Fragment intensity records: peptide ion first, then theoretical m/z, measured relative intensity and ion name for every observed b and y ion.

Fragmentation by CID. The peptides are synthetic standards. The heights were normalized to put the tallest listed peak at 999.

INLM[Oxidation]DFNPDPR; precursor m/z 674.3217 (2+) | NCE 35
peak 228.134 / 60 (b2)
peak 272.172 / 999 (y2)
peak 341.218 / 46 (b3)
peak 373.185 / 3 (y6^2)
peak 387.199 / 14 (y3)
peak 484.251 / 393 (y4)
peak 488.254 / 62 (b4)
peak 504.216 / 15 (y8^2)
peak 560.758 / 244 (y9^2)
peak 598.294 / 223 (y5)
peak 603.281 / 92 (b5)
peak 617.780 / 69 (y10^2)
peak 745.363 / 115 (y6)
peak 750.349 / 132 (b6)
peak 860.390 / 186 (y7)
peak 864.392 / 401 (b7)
peak 961.445 / 28 (b8)
peak 1007.425 / 145 (y8)
peak 1076.472 / 772 (b9)
peak 1120.509 / 119 (y9)
peak 1173.525 / 8 (b10)
peak 1234.552 / 4 (y10)

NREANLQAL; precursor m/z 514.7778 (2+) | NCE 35
peak 203.139 / 192 (y2)
peak 271.151 / 40 (b2)
peak 331.198 / 100 (y3)
peak 349.683 / 31 (b6^2)
peak 400.194 / 13 (b3)
peak 413.712 / 142 (b7^2)
peak 444.282 / 65 (y4)
peak 449.230 / 999 (b8^2)
peak 457.756 / 18 (y8^2)
peak 471.231 / 53 (b4)
peak 558.325 / 33 (y5)
peak 585.274 / 86 (b5)
peak 629.362 / 6 (y6)
peak 698.358 / 161 (b6)
peak 758.404 / 49 (y7)
peak 826.417 / 447 (b7)
peak 897.454 / 66 (b8)

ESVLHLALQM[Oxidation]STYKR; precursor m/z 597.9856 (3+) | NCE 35
peak 175.119 / 10 (y1)
peak 217.082 / 33 (b2)
peak 284.166 / 30 (y4^2)
peak 303.214 / 33 (y2)
peak 316.150 / 85 (b3)
peak 327.682 / 28 (y5^2)
peak 340.192 / 15 (b6^2)
peak 401.200 / 130 (y6^2)
peak 429.234 / 30 (b4)
peak 432.253 / 10 (b8^2)
peak 465.229 / 85 (y7^2)
peak 466.277 / 76 (y3)
peak 496.282 / 31 (b9^2)
peak 521.771 / 192 (y8^2)
peak 557.290 / 311 (y9^2)
peak 566.293 / 68 (b5)
peak 567.325 / 101 (y4)
peak 569.800 / 157 (b10^2)
peak 613.316 / 16 (b11^2)
peak 613.832 / 559 (y10^2)
peak 654.357 / 161 (y5)
peak 679.377 / 63 (b6)
peak 682.361 / 999 (y11^2)
peak 738.903 / 659 (y12^2)
peak 745.371 / 45 (b13^2)
peak 750.414 / 73 (b7)
peak 788.437 / 439 (y13^2)
peak 801.392 / 133 (y6)
peak 809.419 / 47 (b14^2)
peak 831.953 / 75 (y14^2)
peak 863.499 / 41 (b8)
peak 929.451 / 30 (y7)
peak 991.557 / 13 (b9)
peak 1042.535 / 9 (y8)
peak 1113.572 / 2 (y9)
peak 1138.593 / 6 (b10)
peak 1226.656 / 10 (y10)

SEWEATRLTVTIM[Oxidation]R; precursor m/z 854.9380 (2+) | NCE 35
peak 322.154 / 19 (y2)
peak 403.161 / 28 (b3)
peak 425.247 / 13 (y7^2)
peak 435.238 / 23 (y3)
peak 487.241 / 15 (b8^2)
peak 503.297 / 10 (y8^2)
peak 532.204 / 16 (b4)
peak 536.286 / 50 (y4)
peak 537.764 / 32 (b9^2)
peak 553.821 / 24 (y9^2)
peak 587.299 / 11 (b10^2)
peak 589.340 / 155 (y10^2)
peak 603.241 / 24 (b5)
peak 635.354 / 26 (y5)
peak 653.861 / 13 (y11^2)
peak 694.364 / 13 (b12^2)
peak 704.289 / 23 (b6)
peak 736.402 / 87 (y6)
peak 746.901 / 999 (y12^2)
peak 767.882 / 36 (b13^2)
peak 811.422 / 89 (y13^2)
peak 849.486 / 9 (y7)
peak 860.390 / 32 (b7)
peak 973.474 / 40 (b8)
peak 1005.587 / 7 (y8)
peak 1074.521 / 70 (b9)
peak 1106.635 / 8 (y9)
peak 1173.590 / 166 (b10)
peak 1177.672 / 7 (y10)
peak 1274.638 / 78 (b11)
peak 1387.722 / 139 (b12)
peak 1534.757 / 91 (b13)

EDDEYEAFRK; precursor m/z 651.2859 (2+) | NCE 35
peak 245.077 / 122 (b2)
peak 303.214 / 99 (y2)
peak 325.685 / 5 (y5^2)
peak 360.104 / 49 (b3)
peak 407.216 / 143 (y6^2)
peak 450.282 / 193 (y3)
peak 471.738 / 385 (y7^2)
peak 489.146 / 62 (b4)
peak 521.319 / 557 (y4)
peak 529.251 / 999 (y8^2)
peak 578.233 / 38 (b9^2)
peak 586.765 / 313 (y9^2)
peak 650.362 / 1 (y5)
peak 781.252 / 43 (b6)
peak 813.425 / 519 (y6)
peak 852.289 / 21 (b7)
peak 942.468 / 153 (y7)
peak 999.358 / 20 (b8)
peak 1057.495 / 82 (y8)
peak 1155.459 / 129 (b9)
peak 1172.522 / 11 (y9)

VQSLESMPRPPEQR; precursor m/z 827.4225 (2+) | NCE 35
peak 303.178 / 513 (y2)
peak 315.166 / 50 (b3)
peak 428.250 / 17 (b4)
peak 432.220 / 12 (y3)
peak 440.243 / 107 (y7^2)
peak 505.764 / 76 (y8^2)
peak 529.273 / 33 (y4)
peak 549.280 / 702 (y9^2)
peak 557.293 / 37 (b5)
peak 563.290 / 18 (b10^2)
peak 613.801 / 45 (y10^2)
peak 626.326 / 799 (y5)
peak 644.325 / 38 (b6)
peak 670.343 / 104 (y11^2)
peak 676.337 / 31 (b12^2)
peak 713.859 / 267 (y12^2)
peak 740.367 / 80 (b13^2)
peak 775.365 / 40 (b7)
peak 777.888 / 71 (y13^2)
peak 782.427 / 131 (y6)
peak 872.418 / 6 (b8)
peak 879.480 / 113 (y7)
peak 1010.520 / 47 (y8)
peak 1028.519 / 580 (b9)
peak 1097.552 / 45 (y9)
peak 1125.572 / 34 (b10)
peak 1222.625 / 5 (b11)
peak 1226.595 / 9 (y10)
peak 1339.679 / 9 (y11)
peak 1351.667 / 999 (b12)
peak 1426.711 / 23 (y12)
peak 1479.726 / 208 (b13)

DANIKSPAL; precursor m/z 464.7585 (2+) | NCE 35
peak 132.102 / 31 (y1)
peak 187.071 / 113 (b2)
peak 203.139 / 13 (y2)
peak 258.163 / 37 (y5^2)
peak 300.192 / 127 (y3)
peak 301.114 / 251 (b3)
peak 315.166 / 20 (b6^2)
peak 363.693 / 86 (b7^2)
peak 371.727 / 476 (y7^2)
peak 387.224 / 202 (y4)
peak 399.211 / 331 (b8^2)
peak 407.245 / 58 (y8^2)
peak 414.198 / 513 (b4)
peak 515.319 / 999 (y5)
peak 542.293 / 36 (b5)
peak 628.403 / 358 (y6)
peak 629.325 / 225 (b6)
peak 726.378 / 35 (b7)
peak 742.446 / 299 (y7)
peak 797.415 / 647 (b8)

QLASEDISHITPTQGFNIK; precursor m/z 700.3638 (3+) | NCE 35
peak 242.150 / 50 (b2)
peak 260.197 / 14 (y2)
peak 261.158 / 5 (y4^2)
peak 313.187 / 13 (b3)
peak 353.698 / 13 (y6^2)
peak 374.240 / 29 (y3)
peak 400.219 / 14 (b4)
peak 404.222 / 13 (y7^2)
peak 452.748 / 592 (y8^2)
peak 491.235 / 38 (b9^2)
peak 503.272 / 128 (y9^2)
peak 521.308 / 49 (y4)
peak 529.262 / 41 (b5)
peak 547.777 / 31 (b10^2)
peak 559.814 / 37 (y10^2)
peak 578.330 / 146 (y5)
peak 598.301 / 81 (b11^2)
peak 628.343 / 130 (y11^2)
peak 644.289 / 152 (b6)
peak 646.828 / 57 (b12^2)
peak 671.859 / 234 (y12^2)
peak 706.388 / 64 (y6)
peak 728.401 / 390 (y13^2)
peak 757.373 / 25 (b7)
peak 761.381 / 12 (b14^2)
peak 785.915 / 299 (y14^2)
peak 789.892 / 45 (b15^2)
peak 807.436 / 71 (y7)
peak 844.405 / 40 (b8)
peak 850.436 / 209 (y15^2)
peak 863.426 / 28 (b16^2)
peak 893.952 / 391 (y16^2)
peak 904.489 / 999 (y8)
peak 929.471 / 768 (y17^2)
peak 976.989 / 71 (b18^2)
peak 981.464 / 32 (b9)
peak 986.013 / 133 (y18^2)
peak 1005.536 / 377 (y9)
peak 1094.548 / 20 (b10)
peak 1118.620 / 41 (y10)
peak 1195.595 / 22 (b11)
peak 1255.679 / 8 (y11)
peak 1292.648 / 4 (b12)
peak 1342.711 / 3 (y12)
peak 1393.696 / 1 (b13)

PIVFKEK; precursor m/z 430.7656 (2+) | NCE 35
peak 147.113 / 17 (y1)
peak 211.144 / 346 (b2)
peak 276.155 / 36 (y2)
peak 276.163 / 36 (y4^2)
peak 293.192 / 1 (b5^2)
peak 310.213 / 96 (b3)
peak 325.697 / 9 (y5^2)
peak 357.713 / 2 (b6^2)
peak 382.239 / 19 (y6^2)
peak 404.250 / 34 (y3)
peak 457.281 / 21 (b4)
peak 551.319 / 240 (y4)
peak 585.376 / 24 (b5)
peak 650.387 / 999 (y5)
peak 714.419 / 40 (b6)
peak 763.471 / 94 (y6)